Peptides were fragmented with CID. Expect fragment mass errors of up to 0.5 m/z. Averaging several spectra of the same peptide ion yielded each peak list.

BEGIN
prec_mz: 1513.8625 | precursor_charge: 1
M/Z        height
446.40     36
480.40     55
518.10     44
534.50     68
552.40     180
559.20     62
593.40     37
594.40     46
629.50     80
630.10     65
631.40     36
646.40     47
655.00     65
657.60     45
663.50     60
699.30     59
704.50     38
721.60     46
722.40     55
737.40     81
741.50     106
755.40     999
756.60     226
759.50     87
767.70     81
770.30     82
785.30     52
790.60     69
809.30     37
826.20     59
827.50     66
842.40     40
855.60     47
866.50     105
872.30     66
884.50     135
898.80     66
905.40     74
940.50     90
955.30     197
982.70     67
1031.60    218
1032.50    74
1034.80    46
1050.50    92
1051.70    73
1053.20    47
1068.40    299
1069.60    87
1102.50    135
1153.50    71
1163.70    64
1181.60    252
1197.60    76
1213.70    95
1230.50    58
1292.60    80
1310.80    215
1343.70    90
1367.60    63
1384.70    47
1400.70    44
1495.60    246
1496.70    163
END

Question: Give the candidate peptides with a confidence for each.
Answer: LGIQAFEPVLIEGK
Reliability: firm, 99%
Lower-ranked matches: none close

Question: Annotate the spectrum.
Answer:
| m/z | ion |
|---|---|
| 737.40 | y7-H2O |
| 741.50 | b7-H2O |
| 755.40 | y7 |
| 756.60 | y7 M+1 |
| 759.50 | b7 |
| 866.50 | y8-H2O |
| 884.50 | y8 |
| 955.30 | b9 |
| 1031.60 | y9 |
| 1032.50 | y9 M+1 |
| 1050.50 | b10-H2O |
| 1051.70 | b10-H2O M+1 |
| 1068.40 | b10 |
| 1069.60 | b10 M+1 |
| 1102.50 | y10 |
| 1181.60 | b11 |
| 1292.60 | b12-H2O |
| 1310.80 | b12 |
| 1343.70 | y12 |

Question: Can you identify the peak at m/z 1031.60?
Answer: m/z 1031.60 is y9: the last 9 residues (FEPVLIEGK), charge 1+.

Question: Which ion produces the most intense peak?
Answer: m/z 755.40 corresponds to y7, i.e. the last 7 residues (PVLIEGK), charge 1+.